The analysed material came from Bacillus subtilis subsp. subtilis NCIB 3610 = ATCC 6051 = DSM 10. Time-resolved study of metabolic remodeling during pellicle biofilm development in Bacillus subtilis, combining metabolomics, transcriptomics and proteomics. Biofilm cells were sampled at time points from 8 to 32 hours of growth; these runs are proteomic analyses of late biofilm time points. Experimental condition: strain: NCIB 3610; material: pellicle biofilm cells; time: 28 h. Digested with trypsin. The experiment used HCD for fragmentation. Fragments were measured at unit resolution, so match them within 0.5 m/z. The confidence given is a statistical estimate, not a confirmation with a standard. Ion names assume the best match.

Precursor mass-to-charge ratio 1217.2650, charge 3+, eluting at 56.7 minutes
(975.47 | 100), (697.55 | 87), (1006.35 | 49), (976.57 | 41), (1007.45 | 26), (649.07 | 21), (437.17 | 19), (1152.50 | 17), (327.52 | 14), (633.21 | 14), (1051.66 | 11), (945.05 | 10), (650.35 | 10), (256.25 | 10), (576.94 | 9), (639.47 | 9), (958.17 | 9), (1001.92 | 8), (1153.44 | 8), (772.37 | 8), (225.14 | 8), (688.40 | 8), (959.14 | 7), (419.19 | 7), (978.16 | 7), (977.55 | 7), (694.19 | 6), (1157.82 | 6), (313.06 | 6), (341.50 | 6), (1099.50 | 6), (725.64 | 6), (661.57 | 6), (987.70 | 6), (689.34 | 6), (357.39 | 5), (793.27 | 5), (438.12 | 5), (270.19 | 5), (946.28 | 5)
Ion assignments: y3 +FDR 437.17 | y5 +QE 694.19 | y6 +V 793.27 | y9 +AAA 1006.35 | b2 +RL 270.19 | b5 +AYE 633.21 | b8 +IND 975.47 | b11++ +FRD 697.55 | b15++ 945.05 | b16++ +I 1001.92 | b19++ +VNV 1157.82 | b19+++ 772.37 | y3-H2O 419.19 | a3 313.06 | y3 isotope 438.12 | b8 isotope 976.57 | y9 isotope 1007.45
Assignment: RLAYEINDFRDGFYQIVNVQSDAAAVQEFDR (strong)
Mods: none
Explained intensity: 67%
Bonds covered: 11 of 30
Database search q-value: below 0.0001
Source protein: Small ribosomal subunit protein bS6 (rpsF, P21468)
Residues: 47-77
Measured neutral mass: 3648.773 Da
Order not shown by the fragments: R1-L2, A3-E5, I6-D8, F9-D11, G12-Q15, V17-V19, Q20-D22, Q27-E28, F29-R31